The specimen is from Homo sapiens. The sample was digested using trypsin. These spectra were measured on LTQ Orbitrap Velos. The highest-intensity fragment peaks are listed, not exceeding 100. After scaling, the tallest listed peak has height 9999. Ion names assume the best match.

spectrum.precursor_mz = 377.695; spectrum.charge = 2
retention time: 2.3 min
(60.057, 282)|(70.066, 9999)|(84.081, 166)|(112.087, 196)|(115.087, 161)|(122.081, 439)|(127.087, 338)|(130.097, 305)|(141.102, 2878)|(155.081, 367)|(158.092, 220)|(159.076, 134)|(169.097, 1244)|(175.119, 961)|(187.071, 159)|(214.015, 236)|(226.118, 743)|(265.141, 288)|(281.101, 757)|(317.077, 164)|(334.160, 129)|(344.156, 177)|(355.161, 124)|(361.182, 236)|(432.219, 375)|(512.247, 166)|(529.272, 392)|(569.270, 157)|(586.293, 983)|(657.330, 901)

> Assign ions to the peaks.
175.119: y1 +R
361.182: y3 +GE
432.219: y4 +A
529.272: y5 +P
265.141: y5^2
586.293: y6 +G
657.330: y7 +A
169.097: b2 +PA
226.118: b3 +G
158.092: y1-17
344.156: y3-17
512.247: y5-17
569.270: y6-17
141.102: a2
127.087: int. GP-28
155.081: int. GP
159.076: int. GE-28
187.071: int. GE
355.161: int. PAGE
70.066: immonium P
112.087: immonium R-17

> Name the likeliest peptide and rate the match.
#1 PAGPAGER | 99%

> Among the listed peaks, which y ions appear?
y1, y3, y4, y5, y6 and y7.